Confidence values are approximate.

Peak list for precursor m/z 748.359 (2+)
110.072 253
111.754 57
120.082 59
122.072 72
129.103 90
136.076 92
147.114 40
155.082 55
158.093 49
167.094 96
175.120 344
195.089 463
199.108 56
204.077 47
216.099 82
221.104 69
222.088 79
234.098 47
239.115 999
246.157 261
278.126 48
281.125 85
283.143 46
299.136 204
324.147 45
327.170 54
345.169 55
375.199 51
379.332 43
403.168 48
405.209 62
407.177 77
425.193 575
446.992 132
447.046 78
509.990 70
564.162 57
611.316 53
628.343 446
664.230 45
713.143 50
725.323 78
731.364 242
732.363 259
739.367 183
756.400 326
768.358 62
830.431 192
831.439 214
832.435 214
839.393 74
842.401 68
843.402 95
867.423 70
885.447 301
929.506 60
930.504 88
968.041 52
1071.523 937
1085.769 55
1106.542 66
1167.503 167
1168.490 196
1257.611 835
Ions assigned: 175.120 -> y1 +R; 246.157 -> y2 +A; 375.199 -> y3 +E; 628.343 -> y6 +PGV; 756.400 -> y7 +Q; 885.447 -> y8 +E; 1071.523 -> y9 +W; 1257.611 -> y10 +W; 239.115 -> b2 +TH; 425.193 -> b3 +W; 158.093 -> y1-NH3; 611.316 -> y6-NH3; 739.367 -> y7-NH3; 867.423 -> y8-H2O; 221.104 -> b2-H2O; 407.177 -> b3-H2O; 155.082 -> PG internal; 283.143 -> QPG internal; 324.147 -> HW internal; 110.072 -> immonium H
Assignment: THWWEQPGVEAR, firm, 99%
PTMs: none
Elemental formula: C68H94N20O19
Monoisotopic mass: 1494.7004 Da
Intensity explained: 57%
Bonds covered: 8 of 11
From protein: P2X purinoceptor 6 (P2RX6, O15547)
Residues: 300-311
Order not shown by the fragments: T1-H2, P7-V9

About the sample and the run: Species sampled: Homo sapiens. Fragmented using HCD.